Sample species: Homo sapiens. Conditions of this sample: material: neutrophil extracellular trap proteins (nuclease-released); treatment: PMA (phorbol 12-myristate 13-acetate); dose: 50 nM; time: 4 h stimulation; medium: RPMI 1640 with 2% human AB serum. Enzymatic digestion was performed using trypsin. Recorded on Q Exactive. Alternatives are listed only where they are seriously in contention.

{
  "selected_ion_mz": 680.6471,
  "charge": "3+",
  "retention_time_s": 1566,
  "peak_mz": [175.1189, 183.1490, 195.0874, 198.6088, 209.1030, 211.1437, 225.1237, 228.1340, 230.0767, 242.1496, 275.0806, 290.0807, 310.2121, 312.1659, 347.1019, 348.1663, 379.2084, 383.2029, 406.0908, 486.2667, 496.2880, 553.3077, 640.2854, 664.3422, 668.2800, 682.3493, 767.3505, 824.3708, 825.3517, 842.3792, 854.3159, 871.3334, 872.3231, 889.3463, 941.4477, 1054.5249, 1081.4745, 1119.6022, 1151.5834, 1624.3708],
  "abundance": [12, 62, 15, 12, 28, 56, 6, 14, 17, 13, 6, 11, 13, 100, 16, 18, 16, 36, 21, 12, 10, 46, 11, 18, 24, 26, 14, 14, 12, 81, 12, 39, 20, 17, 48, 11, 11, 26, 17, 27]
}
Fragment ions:
- y3, 312.17
- y8, 842.38
- internal PL-CO, 183.15
- internal PL, 211.14
- y9, 941.45
- y6, 553.31
- b10-H2O, 871.33
- y4, 383.20
- internal AH, 209.10
- y7, 682.35
- b10-NH3, 872.32
- y7-H2O, 664.34
- b10, 889.35
- internal GDG, 230.08
- y11, 1151.58
- internal GLAH, 379.21
- internal C[+57.0215]EG, 347.10
- internal HG, 195.09
- y8-H2O, 824.37
- b3, 228.13
- internal PLV, 310.21
- internal GLA, 242.15
- internal C[+57.0215]E, 290.08
- y10, 1054.52
- b12-H2O, 1081.47
- y5, 496.29
- internal C[+57.0215]N, 275.08
Potential peptides:
* GGIC[+57.0215]NGDGGTPLVC[+57.0215]EGLAHGV, probability 0.99
Modifications: carbamidomethylation on C4 and carbamidomethylation on C14; Elemental formula: C83H134N26O30S2; Calculated mass: 2038.9201 Da; Backbone bonds with an ion: 10 of 20; Species: Homo sapiens; Observed mass: 2038.919 Da